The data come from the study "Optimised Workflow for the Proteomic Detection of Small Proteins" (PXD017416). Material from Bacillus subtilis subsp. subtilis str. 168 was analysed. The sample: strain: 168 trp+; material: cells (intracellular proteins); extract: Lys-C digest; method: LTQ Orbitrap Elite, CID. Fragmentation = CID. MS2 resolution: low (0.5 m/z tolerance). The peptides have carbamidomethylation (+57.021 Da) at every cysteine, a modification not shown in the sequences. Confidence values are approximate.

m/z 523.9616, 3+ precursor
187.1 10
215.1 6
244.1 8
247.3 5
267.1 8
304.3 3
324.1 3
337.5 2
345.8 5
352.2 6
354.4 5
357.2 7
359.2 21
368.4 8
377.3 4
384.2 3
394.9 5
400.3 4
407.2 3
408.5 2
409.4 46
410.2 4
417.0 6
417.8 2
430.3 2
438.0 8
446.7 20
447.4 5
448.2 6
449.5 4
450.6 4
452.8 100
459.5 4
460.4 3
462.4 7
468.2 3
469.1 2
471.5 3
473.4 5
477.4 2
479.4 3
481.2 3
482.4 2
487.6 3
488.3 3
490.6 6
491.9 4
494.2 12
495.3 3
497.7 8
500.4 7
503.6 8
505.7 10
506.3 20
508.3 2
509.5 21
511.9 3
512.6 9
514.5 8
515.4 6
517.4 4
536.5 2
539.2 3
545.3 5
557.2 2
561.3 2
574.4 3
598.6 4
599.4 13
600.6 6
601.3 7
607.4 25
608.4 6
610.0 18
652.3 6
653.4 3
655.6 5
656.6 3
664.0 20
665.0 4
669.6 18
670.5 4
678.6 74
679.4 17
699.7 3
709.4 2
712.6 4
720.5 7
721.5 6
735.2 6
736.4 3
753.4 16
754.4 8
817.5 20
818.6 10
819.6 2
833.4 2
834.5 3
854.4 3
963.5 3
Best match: TLHEGNTPLIHLPK
Posterior probability: 99%
Modifications: none
Chemical formula: C71H116N20O20
Theoretical neutral mass: 1568.8675 Da
Share of listed intensity explained: 51%
Cleavages seen: 10 of 13
Annotated peaks: 452.8 is y12+++, 678.6 is y12++, 409.4 is y7++, 607.4 is y5, 817.5 is y7, 664.0 is b12++, 669.6 is y12-H2O++, 610.0 is y11++, 753.4 is b7, 494.2 is y4, 187.1 is a2, 818.6 is y7 M+1, 244.1 is y2, 754.4 is b7 M+1, 720.5 is y6, 357.2 is y3, 352.2 is b3, 608.4 is y5 M+1, 652.3 is b6, 215.1 is b2, 481.2 is b4, 495.3 is y4 M+1, 653.4 is b6 M+1, 963.5 is b9